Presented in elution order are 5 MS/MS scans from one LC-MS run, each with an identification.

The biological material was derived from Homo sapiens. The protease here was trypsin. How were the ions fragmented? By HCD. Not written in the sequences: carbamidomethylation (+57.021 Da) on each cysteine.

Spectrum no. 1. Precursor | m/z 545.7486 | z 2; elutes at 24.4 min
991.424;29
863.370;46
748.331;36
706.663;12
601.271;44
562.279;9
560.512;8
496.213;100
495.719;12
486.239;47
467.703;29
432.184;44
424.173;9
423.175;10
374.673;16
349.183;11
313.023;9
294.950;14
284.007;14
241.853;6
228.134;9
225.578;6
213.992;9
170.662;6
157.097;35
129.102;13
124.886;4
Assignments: y(3) +SSR 349.183; y(4) +H 486.239; y(5) +D 601.271; y(6) +F 748.331; y(6)^2 374.673; y(7) +N[Deamidated] 863.370; y(7)^2 432.184; y(8)^2 +A 467.703; y(9) +G 991.424; y(9)^2 496.213; b(2) +VG 157.097; b(3) +A 228.134; y(7)-H2O^2 423.175; a(2) 129.102
Assignment: VGAN[Deamidated]FDHSSR, 0.99
Chemical formula: C45H67N15O17; Calculated monoisotopic mass: 1089.4839 Da; Precursor mass error: -1.2 ppm; Explained intensity: 80%; Organism: Homo sapiens

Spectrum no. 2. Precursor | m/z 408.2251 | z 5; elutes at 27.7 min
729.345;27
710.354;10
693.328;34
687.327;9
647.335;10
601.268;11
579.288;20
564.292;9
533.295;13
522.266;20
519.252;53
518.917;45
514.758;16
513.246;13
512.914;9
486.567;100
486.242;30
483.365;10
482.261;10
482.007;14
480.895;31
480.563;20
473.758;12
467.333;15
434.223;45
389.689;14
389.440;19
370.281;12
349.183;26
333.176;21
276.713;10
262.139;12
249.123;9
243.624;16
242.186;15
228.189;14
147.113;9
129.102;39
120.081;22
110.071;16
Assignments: y(3) +SSR 349.183; y(4) +H 486.242; y(4)^2 243.624; y(5) +D 601.268; y(13)^2 729.345; y(13)^3 486.567; y(14)^3 +P 518.917; b(2) +LK 242.186; b(3) +K 370.281; b(4) +L 483.365; int KKLP 467.333; H immonium 110.071; F immonium 120.081; y(14)^3 iso1 519.252
Assignment: LKKLPPDRVGANFDHSSR, 0.90
Chemical formula: C89H145N29O26; Calculated monoisotopic mass: 2036.0916 Da; Precursor mass error: -1.2 ppm; Explained intensity: 47%; Organism: Homo sapiens

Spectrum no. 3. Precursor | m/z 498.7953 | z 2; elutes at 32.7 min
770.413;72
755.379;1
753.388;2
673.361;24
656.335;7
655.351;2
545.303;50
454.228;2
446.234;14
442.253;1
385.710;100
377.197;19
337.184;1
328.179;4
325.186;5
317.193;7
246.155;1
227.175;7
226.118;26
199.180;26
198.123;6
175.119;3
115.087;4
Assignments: y(1) +R 175.119; y(2) +A 246.155; y(3) +A 317.193; y(4) +E 446.234; y(5) +V 545.303; y(6) +Q 673.361; y(6)^2 337.184; y(7) +P 770.413; y(7)^2 385.710; y(8)^2 +L 442.253; b(2) +LL 227.175; y(6)-H2O 655.351; y(6)-NH3 656.335; y(6)-H2O^2 328.179; y(7)-NH3 753.388; y(7)-NH3^2 377.197; a(2) 199.180; int PQ-CO 198.123; int PQ 226.118; int PQV 325.186; int PQVE 454.228
Assignment: LLPQVEAAR, 0.99
Chemical formula: C44H77N13O13; Calculated monoisotopic mass: 995.5764 Da; Precursor mass error: -0.3 ppm; Explained intensity: 99%; Organism: Homo sapiens

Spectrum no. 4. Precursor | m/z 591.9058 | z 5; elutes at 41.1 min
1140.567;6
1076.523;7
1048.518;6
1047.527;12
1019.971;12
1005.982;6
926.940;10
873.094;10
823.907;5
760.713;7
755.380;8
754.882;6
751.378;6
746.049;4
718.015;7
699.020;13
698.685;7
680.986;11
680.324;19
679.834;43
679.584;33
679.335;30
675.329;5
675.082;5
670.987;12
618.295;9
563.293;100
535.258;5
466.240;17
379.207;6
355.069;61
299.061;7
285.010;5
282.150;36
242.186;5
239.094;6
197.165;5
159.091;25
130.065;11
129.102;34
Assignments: y(3) +FGR 379.207; y(4) +S 466.240; y(5) +P 563.293; y(5)^2 282.150; y(14)^2 754.882; y(24)^3 873.094; b(2) +KL 242.186; b(20)^2 1047.527; b(20)^3 698.685; b(21)^2 +W 1140.567; b(21)^3 760.713; W immonium 159.091; b(20)^3 iso1 699.020; y(14)^2 iso1 755.380
Assignment: KLPPDRVGANFDHSSRTSAGWLPSFGR, 0.90
Chemical formula: C131H199N41O38; Calculated monoisotopic mass: 2954.4900 Da; Precursor mass error: +0.9 ppm; Explained intensity: 41%; Organism: Homo sapiens

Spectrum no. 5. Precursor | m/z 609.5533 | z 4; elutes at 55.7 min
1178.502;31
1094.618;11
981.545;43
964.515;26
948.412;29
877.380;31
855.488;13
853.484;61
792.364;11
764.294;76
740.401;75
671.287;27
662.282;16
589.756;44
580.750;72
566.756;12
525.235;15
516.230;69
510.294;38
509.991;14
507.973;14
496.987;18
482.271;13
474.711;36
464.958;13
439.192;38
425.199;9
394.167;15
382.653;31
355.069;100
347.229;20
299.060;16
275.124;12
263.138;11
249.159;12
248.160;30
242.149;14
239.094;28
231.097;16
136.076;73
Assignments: y(2) +TK 248.160; y(3) +V 347.229; y(4) +Y 510.294; y(6) +MV 740.401; y(7) +L 853.484; y(8) +Q 981.545; y(9) +L 1094.618; b(2) +HH 275.124; b(7) 764.294; b(7)^2 382.653; b(8) +L 877.380; b(8)^2 439.192; b(9) +A 948.412; b(9)^2 474.711; b(10)^2 +T 525.235; b(11) +E 1178.502; b(11)^2 589.756; b(12)^2 +Y 671.287; y(8)-NH3 964.515; y(8)-H2O^2 482.271; b(10)-H2O^2 516.230; b(11)-H2O^2 580.750; b(12)-H2O^2 662.282; int ET 231.097; int LQ 242.149; int VY 263.138; Y immonium 136.076
Assignment: HHETSGDLATEYLQLMVYVTK, 0.99
Chemical formula: C108H167N27O35S; Calculated monoisotopic mass: 2434.1839 Da; Precursor mass error: +0.1 ppm; Explained intensity: 78%; Organism: Homo sapiens